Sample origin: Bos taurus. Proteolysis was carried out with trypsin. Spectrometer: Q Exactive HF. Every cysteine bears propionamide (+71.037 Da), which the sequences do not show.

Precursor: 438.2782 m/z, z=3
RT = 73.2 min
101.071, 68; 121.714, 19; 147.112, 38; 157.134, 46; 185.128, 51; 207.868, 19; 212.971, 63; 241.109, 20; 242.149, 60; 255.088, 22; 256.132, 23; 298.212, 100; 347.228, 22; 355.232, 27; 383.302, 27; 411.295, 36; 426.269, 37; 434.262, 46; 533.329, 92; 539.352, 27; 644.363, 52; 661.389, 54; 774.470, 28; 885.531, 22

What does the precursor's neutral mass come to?
The expression (m/z − 1.00728) × 3 evaluates to 1311.813 Da.

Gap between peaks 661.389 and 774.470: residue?
The distance between the peaks is 113.081, which fits the residue mass of leucine or isoleucine (L/I), 113.084.

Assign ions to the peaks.
y_1 +K 147.112, y_3 +SI 347.228, y_4 +S 434.262, y_5 +V 533.329, y_6 +Q 661.389, y_7 +L 774.470, b_2 +LA 185.128, b_3 +L 298.212, b_4 +I 411.295, b_5 +Q 539.352, y_6-NH3 644.363, a_2 157.134, a_4 383.302, internal IQ 242.149, internal LIQ 355.232, internal ALIQ 426.269, Q immonium 101.071

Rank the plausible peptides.
LALIQLQVSSIK
Probability correct: 0.99

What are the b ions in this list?
b2, b3, b4 and b5.

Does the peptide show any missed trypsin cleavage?
It has none.